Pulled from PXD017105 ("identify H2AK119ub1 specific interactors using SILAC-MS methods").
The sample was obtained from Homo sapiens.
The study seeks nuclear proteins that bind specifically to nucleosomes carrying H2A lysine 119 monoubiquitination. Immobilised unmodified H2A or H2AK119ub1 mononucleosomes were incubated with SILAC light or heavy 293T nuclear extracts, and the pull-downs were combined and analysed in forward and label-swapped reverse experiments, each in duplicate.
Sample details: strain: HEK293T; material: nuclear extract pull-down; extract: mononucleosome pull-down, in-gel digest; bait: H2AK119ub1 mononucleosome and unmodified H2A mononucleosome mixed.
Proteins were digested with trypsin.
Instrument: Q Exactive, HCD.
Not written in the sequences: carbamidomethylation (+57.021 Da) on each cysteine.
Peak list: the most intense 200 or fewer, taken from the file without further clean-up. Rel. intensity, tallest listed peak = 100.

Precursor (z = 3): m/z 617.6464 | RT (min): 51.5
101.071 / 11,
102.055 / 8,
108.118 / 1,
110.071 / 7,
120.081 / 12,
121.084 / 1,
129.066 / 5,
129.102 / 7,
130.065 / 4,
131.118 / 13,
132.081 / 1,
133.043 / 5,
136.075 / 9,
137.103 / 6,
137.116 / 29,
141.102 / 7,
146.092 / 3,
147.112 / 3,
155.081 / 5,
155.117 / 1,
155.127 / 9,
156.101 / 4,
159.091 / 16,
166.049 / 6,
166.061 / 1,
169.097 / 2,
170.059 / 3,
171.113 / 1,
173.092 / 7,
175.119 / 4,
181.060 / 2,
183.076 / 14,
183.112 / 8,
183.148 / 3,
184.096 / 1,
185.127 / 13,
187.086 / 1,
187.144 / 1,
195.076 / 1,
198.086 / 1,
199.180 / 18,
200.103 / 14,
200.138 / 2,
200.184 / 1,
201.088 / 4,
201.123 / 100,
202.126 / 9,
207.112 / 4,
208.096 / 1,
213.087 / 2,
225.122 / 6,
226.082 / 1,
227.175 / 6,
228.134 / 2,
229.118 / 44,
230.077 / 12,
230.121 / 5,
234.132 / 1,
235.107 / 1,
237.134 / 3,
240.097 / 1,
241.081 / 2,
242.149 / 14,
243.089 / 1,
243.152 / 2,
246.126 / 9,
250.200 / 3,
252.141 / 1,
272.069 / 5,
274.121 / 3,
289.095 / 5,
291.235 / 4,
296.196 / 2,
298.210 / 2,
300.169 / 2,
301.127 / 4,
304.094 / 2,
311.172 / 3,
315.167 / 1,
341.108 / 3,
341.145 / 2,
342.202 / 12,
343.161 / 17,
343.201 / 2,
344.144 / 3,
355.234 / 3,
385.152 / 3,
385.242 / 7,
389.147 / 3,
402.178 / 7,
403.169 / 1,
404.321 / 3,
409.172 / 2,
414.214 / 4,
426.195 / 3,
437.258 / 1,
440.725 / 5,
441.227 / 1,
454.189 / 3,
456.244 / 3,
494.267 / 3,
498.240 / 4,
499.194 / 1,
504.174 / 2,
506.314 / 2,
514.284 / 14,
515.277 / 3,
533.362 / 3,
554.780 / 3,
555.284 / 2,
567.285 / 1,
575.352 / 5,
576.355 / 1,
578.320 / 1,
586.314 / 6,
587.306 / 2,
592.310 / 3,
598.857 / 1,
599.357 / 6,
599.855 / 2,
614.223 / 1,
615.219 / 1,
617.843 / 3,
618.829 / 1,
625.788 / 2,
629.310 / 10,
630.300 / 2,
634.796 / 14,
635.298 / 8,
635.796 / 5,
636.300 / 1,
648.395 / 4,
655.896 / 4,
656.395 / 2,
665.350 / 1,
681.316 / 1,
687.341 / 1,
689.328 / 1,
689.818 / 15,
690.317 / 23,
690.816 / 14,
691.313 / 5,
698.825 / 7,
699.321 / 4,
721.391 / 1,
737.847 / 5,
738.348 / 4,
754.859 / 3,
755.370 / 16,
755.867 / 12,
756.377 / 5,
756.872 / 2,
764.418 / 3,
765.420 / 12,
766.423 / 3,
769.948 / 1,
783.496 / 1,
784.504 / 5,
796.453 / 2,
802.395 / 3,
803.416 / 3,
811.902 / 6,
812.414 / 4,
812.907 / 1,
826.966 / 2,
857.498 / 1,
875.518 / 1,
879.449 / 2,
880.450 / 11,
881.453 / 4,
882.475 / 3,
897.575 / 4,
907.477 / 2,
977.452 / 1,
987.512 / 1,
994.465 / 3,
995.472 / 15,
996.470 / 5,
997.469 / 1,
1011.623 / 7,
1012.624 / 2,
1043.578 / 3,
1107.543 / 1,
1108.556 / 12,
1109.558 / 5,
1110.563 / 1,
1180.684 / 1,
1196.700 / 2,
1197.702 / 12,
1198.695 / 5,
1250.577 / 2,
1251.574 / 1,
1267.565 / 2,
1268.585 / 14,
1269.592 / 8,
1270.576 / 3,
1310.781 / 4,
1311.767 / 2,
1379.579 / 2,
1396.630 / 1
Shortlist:
- DLILQCLDDK(+8.01)DESIR(+10.01) [almost certain]
Modifications: a heavy SILAC label on K10 and a heavy SILAC label on R15
Molecular formula: C64[13C]12H129N15[15N]6O29S
Precursor error: -2.0 ppm
Explained intensity: 52%
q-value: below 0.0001
Protein match: AP-3 complex subunit delta-1 (AP3D1, O14617)
Protein positions: 343-357
Organism: Homo sapiens
Observed mass: 1849.917 Da
Annotation: immonium Q (101.071); immonium E (102.055); immonium C(cam) (133.043); y1 (185.127); LI-CO internal (199.180); LI-CO internal+i (200.184); a2 (201.123); a2+i (202.126); LI internal (227.175); b2 (229.118); b2+i (230.121); LQ internal (242.149); LQ internal+i (243.152); CL-CO internal (246.126); DK(+8.01) internal (252.141); CL internal (274.121); QC internal (289.095); y2 (298.210); b3 (342.202); LDD internal (344.144); ILQ internal (355.234); y3 (385.242); CLD internal (389.147); LQC internal (402.178); y7²⁺ (440.725); y7²⁺+i (441.227); y8²⁺ (498.240); CLDD internal (504.174); y4 (514.284); y9²⁺ (554.780); y9²⁺+i (555.284); y10-H2O²⁺ (625.788); y5 (629.310); y10²⁺ (634.796); y10²⁺+i (635.298); y10²⁺+2i (635.796); y10²⁺+3i (636.300); y11-H2O²⁺ (689.818); y11-NH3²⁺ (690.317); y11-NH3²⁺+i (690.816); y11-NH3²⁺+2i (691.313); y11²⁺ (698.825); y11²⁺+i (699.321); y12²⁺ (755.370); y12²⁺+i (755.867); y6 (765.420); y6+i (766.423); y13²⁺ (811.902); y7 (880.450); y7+i (881.453); y8 (995.472); y8+i (996.470); y8+2i (997.469); y9 (1108.556); y9+i (1109.558); y9+2i (1110.563); y10-H2O (1250.577); y10-H2O+i (1251.574); y10 (1268.585); y10+i (1269.592)